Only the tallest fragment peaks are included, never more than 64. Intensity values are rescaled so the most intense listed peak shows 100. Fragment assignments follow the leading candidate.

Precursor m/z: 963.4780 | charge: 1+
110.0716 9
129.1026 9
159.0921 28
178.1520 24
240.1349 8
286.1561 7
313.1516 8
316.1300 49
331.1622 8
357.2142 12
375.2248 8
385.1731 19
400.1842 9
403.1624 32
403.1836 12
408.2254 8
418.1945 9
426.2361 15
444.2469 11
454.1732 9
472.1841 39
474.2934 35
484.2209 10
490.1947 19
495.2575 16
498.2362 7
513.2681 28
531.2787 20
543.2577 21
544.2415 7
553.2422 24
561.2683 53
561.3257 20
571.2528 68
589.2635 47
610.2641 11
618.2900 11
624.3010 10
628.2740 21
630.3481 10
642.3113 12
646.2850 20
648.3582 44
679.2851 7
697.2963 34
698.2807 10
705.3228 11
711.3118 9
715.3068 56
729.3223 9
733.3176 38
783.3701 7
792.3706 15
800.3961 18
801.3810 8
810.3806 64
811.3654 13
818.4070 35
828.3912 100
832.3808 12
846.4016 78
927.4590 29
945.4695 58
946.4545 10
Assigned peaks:
375.2248 y4
474.2934 y5 +V
561.3257 y6 +S
648.3582 y7 +S
316.1300 b2 +WE
403.1624 b3 +S
490.1947 b4 +S
589.2635 b5 +V
646.2850 b6 +G
733.3176 b7 +S
846.4016 b8 +L
357.2142 y4-H2O
630.3481 y7-H2O
472.1841 b4-H2O
571.2528 b5-H2O
628.2740 b6-H2O
715.3068 b7-H2O
828.3912 b8-H2O
561.2683 a5
618.2900 a6
705.3228 a7
818.4070 a8
945.4695 precursor-H2O
946.4545 precursor-NH3
331.1622 internal SSVG
403.1836 internal ESSV
159.0921 Imm-W
Sequences that fit:
  WESSVGSLV (98%)
PTMs: none; Molecular formula: C43H66N10O15; Theoretical neutral mass: 962.4709 Da; Explained intensity: 63%; Cleavages seen: 7 of 8; Source protein: Mediator of RNA polymerase II transcription subunit 16 (MED16, Q9Y2X0); Taxon: Homo sapiens

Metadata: The material is from Homo sapiens. Conditions of this sample: strain: ECN90 beta-cell line; material: pancreatic beta cells; treatment: interferon-alpha; fraction: even HPLC fractions pool. Digestion: none; peptides measured without protease treatment. For these measurements the instrument was Q Exactive HF.